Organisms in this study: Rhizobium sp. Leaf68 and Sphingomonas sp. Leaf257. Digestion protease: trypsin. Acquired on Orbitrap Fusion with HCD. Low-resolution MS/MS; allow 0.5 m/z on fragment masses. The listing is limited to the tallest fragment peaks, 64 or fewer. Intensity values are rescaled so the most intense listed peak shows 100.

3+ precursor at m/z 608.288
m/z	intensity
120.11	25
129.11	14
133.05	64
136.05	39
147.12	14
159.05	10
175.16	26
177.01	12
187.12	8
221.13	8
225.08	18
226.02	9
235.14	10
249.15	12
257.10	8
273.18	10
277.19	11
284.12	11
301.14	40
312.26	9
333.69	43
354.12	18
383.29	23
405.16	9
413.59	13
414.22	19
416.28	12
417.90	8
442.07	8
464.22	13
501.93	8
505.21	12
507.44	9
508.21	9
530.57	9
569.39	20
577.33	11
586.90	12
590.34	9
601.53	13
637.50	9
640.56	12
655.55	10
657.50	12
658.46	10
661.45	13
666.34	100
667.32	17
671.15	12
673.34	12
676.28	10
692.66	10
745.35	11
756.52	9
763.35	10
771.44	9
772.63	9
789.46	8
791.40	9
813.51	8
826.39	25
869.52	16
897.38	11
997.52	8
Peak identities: y1 175.16; y2 312.26; y3 383.29; y4 569.39; y5 666.34; y5++ 333.69; y6 826.39; y7 897.38; b2 301.14; b3 414.22; b4 577.33; b5 676.28; b6 763.35; b8 997.52; b12++ 756.52; b6-H2O 745.35; a2 273.18; imm(Y) 136.05; imm(W) 159.05; y5 isotope 667.32
Putative IDs:
- YHLYVSYAC[+57.0215]PWAHR | 99%
Elemental formula: C86H115N23O20S
Calculated monoisotopic mass: 1821.8409 Da
Share of listed intensity explained: 45%
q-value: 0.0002
Measured neutral mass: 1821.842 Da
Order not fixed by the main ion series: Y1-H2